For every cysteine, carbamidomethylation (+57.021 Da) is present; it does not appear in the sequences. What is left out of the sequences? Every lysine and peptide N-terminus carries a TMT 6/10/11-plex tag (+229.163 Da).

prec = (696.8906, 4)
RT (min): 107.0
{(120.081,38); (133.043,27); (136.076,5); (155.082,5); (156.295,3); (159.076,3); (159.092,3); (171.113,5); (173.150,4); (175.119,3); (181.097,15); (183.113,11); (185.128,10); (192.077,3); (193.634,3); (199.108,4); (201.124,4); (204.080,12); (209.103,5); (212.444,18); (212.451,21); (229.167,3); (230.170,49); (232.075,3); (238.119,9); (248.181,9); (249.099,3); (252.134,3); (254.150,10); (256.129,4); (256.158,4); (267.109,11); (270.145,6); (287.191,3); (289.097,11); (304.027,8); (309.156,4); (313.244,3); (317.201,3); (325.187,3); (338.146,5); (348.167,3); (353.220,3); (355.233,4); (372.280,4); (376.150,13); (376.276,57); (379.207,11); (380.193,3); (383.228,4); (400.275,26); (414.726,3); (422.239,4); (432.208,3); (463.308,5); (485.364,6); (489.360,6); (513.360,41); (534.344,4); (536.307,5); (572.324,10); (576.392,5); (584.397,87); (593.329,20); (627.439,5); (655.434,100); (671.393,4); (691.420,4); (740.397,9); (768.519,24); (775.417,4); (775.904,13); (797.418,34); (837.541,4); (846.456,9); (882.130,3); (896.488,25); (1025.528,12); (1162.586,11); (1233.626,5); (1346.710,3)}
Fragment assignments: 120.081 (immonium F), 133.043 (immonium C(cam)), 155.082 (internal-GP), 171.113 (internal-PT-CO), 181.097 (internal-PT-H2O), 185.128 (internal-IA), 199.108 (internal-PT), 204.080 (internal-CA-CO), 209.103 (internal-AH), 230.170 (cleaved tag), 232.075 (internal-CA), 238.119 (internal-GPT-H2O), 249.099 (internal-HE-H2O), 252.134 (internal-PTA-H2O), 256.129 (internal-GPT), 267.109 (internal-HE), 270.145 (internal-PTA), 287.191 (b1), 289.097 (internal-CAG), 338.146 (internal-AHE), 372.280 (a2), 376.276 (y1), 383.228 (internal-PTAL), 400.275 (b2), 485.364 (a3), 513.360 (b3), 536.307 (y2), 584.397 (b4), 593.329 (y3), 627.439 (a5), 655.434 (b5), 740.397 (y4), 768.519 (b6), 797.418 (y5), 896.488 (y6), 1025.528 (y7), 1162.586 (y8), 1233.626 (y9), 1346.710 (y10)
First choice: GLIAAICAGPTALLAHEVGFGCK (confident, 99%)
Formula: C119[13C]8H208N30[15N]2O33S2
Mass error: +3.6 ppm
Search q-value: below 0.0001
Measured neutral mass: 2783.533 Da
Stretches of unproven order: C7-L13

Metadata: Sample species: Mus musculus. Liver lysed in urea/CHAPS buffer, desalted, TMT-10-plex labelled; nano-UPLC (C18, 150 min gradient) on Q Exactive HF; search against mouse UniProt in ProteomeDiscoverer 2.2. Conditions of this sample: material: liver. Proteolysis was carried out with trypsin. The instrument in this experiment was Q Exactive HF.